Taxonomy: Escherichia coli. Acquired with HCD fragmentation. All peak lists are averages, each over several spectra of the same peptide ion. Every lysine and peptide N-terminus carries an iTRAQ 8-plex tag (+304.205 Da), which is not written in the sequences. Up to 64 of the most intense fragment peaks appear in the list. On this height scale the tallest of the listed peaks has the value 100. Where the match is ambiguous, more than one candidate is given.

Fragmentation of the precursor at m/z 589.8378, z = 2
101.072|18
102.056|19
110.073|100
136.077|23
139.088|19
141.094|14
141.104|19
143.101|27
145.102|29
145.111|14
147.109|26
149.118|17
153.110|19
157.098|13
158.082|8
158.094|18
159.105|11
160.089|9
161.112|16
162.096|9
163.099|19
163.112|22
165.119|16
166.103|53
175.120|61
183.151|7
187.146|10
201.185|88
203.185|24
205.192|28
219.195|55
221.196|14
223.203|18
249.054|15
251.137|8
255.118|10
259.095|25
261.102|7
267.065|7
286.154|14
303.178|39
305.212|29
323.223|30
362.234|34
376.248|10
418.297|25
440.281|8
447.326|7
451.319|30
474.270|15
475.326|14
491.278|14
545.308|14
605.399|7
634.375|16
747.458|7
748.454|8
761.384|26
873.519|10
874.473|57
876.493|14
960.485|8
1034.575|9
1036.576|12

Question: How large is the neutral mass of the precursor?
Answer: 1177.661 Da, from (m/z − 1.00728) × 2.

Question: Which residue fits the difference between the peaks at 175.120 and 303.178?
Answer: Observed 128.058, residue mass 128.059, matched to glutamine (Q).

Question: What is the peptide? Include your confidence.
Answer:
1. LSELEQR (prob. 99%)

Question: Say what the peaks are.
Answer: 101.072 imm Q; 102.056 imm E; 158.094 y1-NH3; 175.120 y1; 286.154 y2-NH3; 303.178 y2; 305.212 whole tag; 418.297 b1; 545.308 y4; 634.375 b3; 747.458 b4; 761.384 y6; 876.493 b5

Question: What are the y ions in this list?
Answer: y1, y2, y4 and y6.